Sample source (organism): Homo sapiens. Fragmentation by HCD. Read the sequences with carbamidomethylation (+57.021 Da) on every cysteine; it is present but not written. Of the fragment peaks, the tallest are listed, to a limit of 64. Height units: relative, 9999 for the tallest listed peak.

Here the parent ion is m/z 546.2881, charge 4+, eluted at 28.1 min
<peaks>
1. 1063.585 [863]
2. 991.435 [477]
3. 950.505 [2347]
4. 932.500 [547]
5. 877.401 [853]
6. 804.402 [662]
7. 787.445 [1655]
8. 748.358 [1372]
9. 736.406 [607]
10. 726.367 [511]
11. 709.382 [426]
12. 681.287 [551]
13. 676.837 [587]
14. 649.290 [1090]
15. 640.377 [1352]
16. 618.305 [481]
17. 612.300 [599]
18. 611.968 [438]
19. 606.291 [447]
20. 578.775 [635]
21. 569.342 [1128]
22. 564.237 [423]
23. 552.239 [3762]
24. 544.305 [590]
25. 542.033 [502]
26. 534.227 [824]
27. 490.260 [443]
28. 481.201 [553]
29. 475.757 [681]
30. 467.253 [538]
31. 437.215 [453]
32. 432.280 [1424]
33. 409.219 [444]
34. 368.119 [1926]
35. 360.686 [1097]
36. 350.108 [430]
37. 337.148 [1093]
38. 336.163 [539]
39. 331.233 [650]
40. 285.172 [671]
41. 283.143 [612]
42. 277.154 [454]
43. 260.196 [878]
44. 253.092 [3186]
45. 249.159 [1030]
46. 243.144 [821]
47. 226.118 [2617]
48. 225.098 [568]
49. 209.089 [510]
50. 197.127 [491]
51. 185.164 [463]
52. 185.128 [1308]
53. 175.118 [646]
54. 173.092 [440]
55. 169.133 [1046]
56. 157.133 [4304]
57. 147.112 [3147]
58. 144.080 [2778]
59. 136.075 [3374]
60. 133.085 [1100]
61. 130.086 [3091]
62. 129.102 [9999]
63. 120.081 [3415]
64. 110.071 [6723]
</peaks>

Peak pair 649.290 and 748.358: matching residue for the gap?
The separation is 99.068, consistent with valine (V) at residue mass 99.068.

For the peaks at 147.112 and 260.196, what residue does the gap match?
A residue mass of 113.084, that of leucine or isoleucine (L/I), matches the observed gap of 113.084.

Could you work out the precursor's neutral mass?
2181.123 Da, which is the difference m/z − 1.00728 multiplied by 4.

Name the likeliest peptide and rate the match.
1) ALDHDPVENKIYFAHTALK: secure, 99%

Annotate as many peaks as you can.
129.102 (y1-H2O), 110.071 (imm(H)), 157.133 (a2), 552.239 (b5), 120.081 (imm(F)), 136.075 (imm(Y)), 253.092 (int(DH)), 147.112 (y1), 130.086 (y1-NH3), 950.505 (y8), 368.119 (int(DHD)), 787.445 (y7), 432.280 (y4), 748.358 (b7), 640.377 (y6), 185.128 (b2), 569.342 (y5), 649.290 (b6), 169.133 (int(PV-CO)), 249.159 (int(IY-CO)), 260.196 (y2), 1063.585 (y9), 877.401 (b8), 534.227 (b5-H2O), 243.144 (int(NK)), 475.757 (y8²⁺), 285.172 (y5²⁺), 331.233 (y3), 544.305 (y14³⁺), 225.098 (int(DH-CO)), 481.201 (int(LDHD)), 932.500 (y8-H2O), 542.033 (precursor-NH3⁴⁺), 197.127 (int(PV)), 991.435 (b9), 277.154 (int(IY)), 437.215 (b4), 409.219 (a4), 173.092 (int(TA)), 709.382 (y12-NH3²⁺)

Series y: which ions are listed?
y1, y2, y3, y4, y5, y6, y7, y8, y9 and y14.